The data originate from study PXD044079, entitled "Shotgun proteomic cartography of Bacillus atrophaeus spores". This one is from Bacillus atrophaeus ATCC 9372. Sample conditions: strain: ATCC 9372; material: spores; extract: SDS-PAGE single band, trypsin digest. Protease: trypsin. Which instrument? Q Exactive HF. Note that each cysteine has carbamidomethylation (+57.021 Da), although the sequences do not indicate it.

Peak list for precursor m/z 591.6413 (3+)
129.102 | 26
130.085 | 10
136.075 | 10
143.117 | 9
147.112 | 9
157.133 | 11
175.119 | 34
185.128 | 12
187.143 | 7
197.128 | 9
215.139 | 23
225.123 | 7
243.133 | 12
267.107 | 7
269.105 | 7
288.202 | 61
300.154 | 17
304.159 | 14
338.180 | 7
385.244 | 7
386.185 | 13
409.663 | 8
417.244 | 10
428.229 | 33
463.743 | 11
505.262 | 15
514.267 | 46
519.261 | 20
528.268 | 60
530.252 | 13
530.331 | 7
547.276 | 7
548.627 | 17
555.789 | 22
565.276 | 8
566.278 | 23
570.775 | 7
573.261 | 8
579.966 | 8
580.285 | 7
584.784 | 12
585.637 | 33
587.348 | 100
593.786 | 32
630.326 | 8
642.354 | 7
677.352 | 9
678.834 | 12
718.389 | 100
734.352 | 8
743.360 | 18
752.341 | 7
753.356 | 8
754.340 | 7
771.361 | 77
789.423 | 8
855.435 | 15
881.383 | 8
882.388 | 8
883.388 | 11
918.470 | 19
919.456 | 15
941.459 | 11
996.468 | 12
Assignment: ELRDKFEHMGIEIR (confidence 99%)
Modifications: none
Elemental formula: C77H125N23O23S
Monoisotopic mass: 1771.9039 Da
Mass error: -1.1 ppm
Share of listed intensity explained: 64%
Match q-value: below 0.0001
Stretches of unproven order: R3-D4
Identified fragments:
175.119,y1
288.202,y2
417.244,y3
530.331,y4
587.348,y5
718.389,y6
855.435,y7
428.229,y7++
566.278,y9++
630.326,y10++
548.627,y13+++
243.133,b2
514.267,b4
642.354,b5
789.423,b6
918.470,b7
528.268,b8++
593.786,b9++
678.834,b11++
743.360,b12++
225.123,b2-H2O
519.261,b8-H2O++
584.784,b9-H2O++
734.352,b12-H2O++
215.139,a2
585.637,parent-H2O+++
267.107,internal EH
269.105,internal HM
300.154,internal GIE